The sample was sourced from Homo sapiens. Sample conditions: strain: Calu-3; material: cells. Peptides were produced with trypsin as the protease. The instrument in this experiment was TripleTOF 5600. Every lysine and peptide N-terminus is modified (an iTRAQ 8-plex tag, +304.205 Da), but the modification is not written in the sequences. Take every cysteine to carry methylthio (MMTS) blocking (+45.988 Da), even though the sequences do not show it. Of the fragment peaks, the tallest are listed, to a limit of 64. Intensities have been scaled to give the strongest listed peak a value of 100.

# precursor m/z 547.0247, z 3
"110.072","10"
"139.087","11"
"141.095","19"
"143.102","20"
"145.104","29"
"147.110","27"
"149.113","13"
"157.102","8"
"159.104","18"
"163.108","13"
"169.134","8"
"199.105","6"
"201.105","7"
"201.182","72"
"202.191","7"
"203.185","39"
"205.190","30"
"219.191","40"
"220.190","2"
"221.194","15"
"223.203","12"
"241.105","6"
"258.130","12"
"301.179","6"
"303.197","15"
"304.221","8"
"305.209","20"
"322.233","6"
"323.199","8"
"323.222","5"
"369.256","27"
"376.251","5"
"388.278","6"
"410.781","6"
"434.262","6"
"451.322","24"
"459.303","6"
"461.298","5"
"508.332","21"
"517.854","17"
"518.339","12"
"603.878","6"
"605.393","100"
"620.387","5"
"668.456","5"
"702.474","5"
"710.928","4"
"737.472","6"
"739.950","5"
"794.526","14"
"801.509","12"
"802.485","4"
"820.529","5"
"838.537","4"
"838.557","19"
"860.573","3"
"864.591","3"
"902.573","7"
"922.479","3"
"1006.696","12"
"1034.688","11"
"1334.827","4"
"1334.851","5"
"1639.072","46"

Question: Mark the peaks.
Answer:
y_3(2+) 303.20
b_1(2+) 369.26
b_2-H2O(2+) 410.78
y_1 451.32
b_3-H2O(2+) 459.30
y_2 508.33
b_4(2+) 517.85
y_3 605.39
y_5 801.51
b_2 838.56
y_6 902.57
b_4 1034.69
precursor 1639.07

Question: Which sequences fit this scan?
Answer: KTPVPGK, strong, 95%

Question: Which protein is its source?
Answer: Ras-related protein Rap-1b (RAP1B, P61224), residues 168 to 174 (not unique: other genes encoding it, 1).

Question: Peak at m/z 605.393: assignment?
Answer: m/z 605.393: y_3, the last 3 residues (PGK), charge 1+.